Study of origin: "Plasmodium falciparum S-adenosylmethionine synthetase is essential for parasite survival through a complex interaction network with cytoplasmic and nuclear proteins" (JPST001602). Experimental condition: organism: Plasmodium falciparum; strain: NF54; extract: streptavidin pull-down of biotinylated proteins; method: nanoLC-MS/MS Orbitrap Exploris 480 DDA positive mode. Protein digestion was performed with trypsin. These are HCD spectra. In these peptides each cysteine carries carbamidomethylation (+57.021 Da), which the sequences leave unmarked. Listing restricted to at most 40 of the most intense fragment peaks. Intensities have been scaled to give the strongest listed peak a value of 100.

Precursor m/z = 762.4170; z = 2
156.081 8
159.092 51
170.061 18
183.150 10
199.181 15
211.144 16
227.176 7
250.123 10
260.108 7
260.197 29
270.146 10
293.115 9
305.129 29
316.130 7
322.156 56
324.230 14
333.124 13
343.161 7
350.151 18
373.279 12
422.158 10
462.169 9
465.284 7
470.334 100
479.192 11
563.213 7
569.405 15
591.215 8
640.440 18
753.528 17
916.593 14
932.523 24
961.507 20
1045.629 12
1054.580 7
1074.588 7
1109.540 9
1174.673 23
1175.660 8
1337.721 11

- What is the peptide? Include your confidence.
  WYEEYLAVPIIK (near certain)

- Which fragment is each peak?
  260.20 [y2], 373.28 [y3], 470.33 [y4], 569.41 [y5], 640.44 [y6], 753.53 [y7], 916.59 [y8], 1045.63 [y9], 1174.67 [y10], 1337.72 [y11], 350.15 [b2], 479.19 [b3], 322.16 [a2], 183.15 [int(PI-CO)], 199.18 [int(II-CO)], 211.14 [int(PI)], 227.18 [int(II)], 293.12 [int(YE)], 324.23 [int(PII)], 422.16 [int(YEE)], 159.09 [immonium W]

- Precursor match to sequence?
  The calculated m/z is 762.4109, so the error is +8.1 ppm.

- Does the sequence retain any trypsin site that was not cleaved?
  No.